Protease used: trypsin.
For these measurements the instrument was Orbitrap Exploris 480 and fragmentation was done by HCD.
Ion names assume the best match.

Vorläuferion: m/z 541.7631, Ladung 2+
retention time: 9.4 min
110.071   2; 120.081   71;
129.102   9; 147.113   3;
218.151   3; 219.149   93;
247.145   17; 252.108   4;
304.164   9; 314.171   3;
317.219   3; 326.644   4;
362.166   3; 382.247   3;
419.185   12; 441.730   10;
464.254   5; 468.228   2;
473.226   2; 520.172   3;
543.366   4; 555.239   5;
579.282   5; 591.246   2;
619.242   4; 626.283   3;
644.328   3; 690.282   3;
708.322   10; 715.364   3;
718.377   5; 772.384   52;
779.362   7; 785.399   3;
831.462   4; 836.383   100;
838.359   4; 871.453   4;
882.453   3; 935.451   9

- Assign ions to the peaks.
  120.081 is Imm-F; 129.102 is y1-H2O; 147.113 is y1; 218.151 is y2; 219.149 is a2; 247.145 is b2; 304.164 is b3; 317.219 is y3; 464.254 is y4; 468.228 is y9^2; 579.282 is y5; 644.328 is y6-CH4SO; 708.322 is y6; 715.364 is y7-CH4SO; 772.384 is y8-CH4SO; 779.362 is y7; 836.383 is y8; 871.453 is y9-CH4SO; 935.451 is y9

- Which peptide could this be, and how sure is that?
  FVGAEDM[+15.9949]VAK (0.99)

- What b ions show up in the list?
  b2 and b3.

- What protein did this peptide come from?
  Large ribosomal subunit protein uL1 (rplA, A0A1M4YWF2, Desulfofundulus australicus), residues 94 to 103; it is shared, with other genes numbering 2.

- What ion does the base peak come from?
  The peak at m/z 836.383 is y8: the last 8 residues (GAEDMVAK), charge 1+.